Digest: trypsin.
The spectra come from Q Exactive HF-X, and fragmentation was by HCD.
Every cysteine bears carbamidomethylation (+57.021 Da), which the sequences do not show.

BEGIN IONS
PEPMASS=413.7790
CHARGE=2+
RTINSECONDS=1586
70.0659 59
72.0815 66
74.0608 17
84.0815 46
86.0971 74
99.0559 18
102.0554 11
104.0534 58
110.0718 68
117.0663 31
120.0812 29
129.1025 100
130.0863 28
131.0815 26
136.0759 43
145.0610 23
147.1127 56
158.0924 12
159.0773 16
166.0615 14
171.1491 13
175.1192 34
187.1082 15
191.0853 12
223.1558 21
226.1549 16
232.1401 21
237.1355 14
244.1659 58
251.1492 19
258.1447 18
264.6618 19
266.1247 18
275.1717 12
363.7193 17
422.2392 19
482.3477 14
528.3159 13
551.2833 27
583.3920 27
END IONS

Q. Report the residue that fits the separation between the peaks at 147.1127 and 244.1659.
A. gap=97.0532; residue=proline (P); residue mass=97.0528

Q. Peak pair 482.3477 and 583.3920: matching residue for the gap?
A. Measured gap 101.0443 versus residue mass 101.0477: a match to threonine (T).

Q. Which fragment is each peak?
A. {"70.0659": "imm. P", "72.0815": "imm. V", "74.0608": "imm. T", "84.0815": "imm. K-NH3", "86.0971": "imm. L/I", "129.1025": "y1-H2O", "130.0863": "y1-NH3", "147.1127": "y1", "226.1549": "y2-H2O", "244.1659": "y2", "482.3477": "b4", "583.3920": "b5"}

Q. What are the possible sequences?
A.
- RLVITPK [90%]

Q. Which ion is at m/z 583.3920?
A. m/z 583.3920 = b5; the first 5 residues (RLVIT), charge 1+.

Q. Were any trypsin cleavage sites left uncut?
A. The number of missed sites is 1: after R1.

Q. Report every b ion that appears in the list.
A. b4 and b5.